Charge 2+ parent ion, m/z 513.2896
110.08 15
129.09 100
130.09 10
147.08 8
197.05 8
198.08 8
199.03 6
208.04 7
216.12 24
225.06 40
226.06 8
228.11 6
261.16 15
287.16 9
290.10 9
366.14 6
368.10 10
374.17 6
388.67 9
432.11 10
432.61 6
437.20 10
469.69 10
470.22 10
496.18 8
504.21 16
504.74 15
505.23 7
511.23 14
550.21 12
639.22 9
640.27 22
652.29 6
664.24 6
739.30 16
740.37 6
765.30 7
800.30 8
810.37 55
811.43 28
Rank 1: SKAVEHINK (99%)
Calculated monoisotopic mass: 1024.5665 Da | Mass error: -1.8 ppm | Share of listed intensity explained: 63% | Cleavages seen: 8 of 8 | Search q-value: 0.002 | From protein: Alpha-enolase (ENO1, P06733) | Residues: 63-71 | Taxon: Homo sapiens | Cleavage: one end was not made by the enzyme
Peak assignments:
110.08 15 immonium H
129.09 100 y1-H2O
130.09 10 ?
147.08 8 y1
197.05 8 ?
198.08 8 ?
199.03 6 ?
208.04 7 ?
216.12 24 b2
225.06 40 ?
226.06 8 ?
228.11 6 ?
261.16 15 y2
287.16 9 b3
290.10 9 ?
366.14 6 ?
368.10 10 b4-H2O
374.17 6 y3
388.67 9 ?
432.11 10 ?
432.61 6 ?
437.20 10 ?
469.69 10 y8^2+
470.22 10 ?
496.18 8 ?
504.21 16 parent-H2O^2+
504.74 15 ?
505.23 7 ?
511.23 14 y4
550.21 12 ?
639.22 9 ?
640.27 22 y5
652.29 6 b6
664.24 6 ?
739.30 16 y6
740.37 6 y6 iso1
765.30 7 b7
800.30 8 ?
810.37 55 y7
811.43 28 y7 iso1

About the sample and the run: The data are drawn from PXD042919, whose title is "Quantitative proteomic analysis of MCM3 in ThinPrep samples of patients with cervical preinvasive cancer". The biological material was derived from Homo sapiens. The protease used was trypsin. Low-resolution MS/MS; allow 0.5 m/z on fragment masses.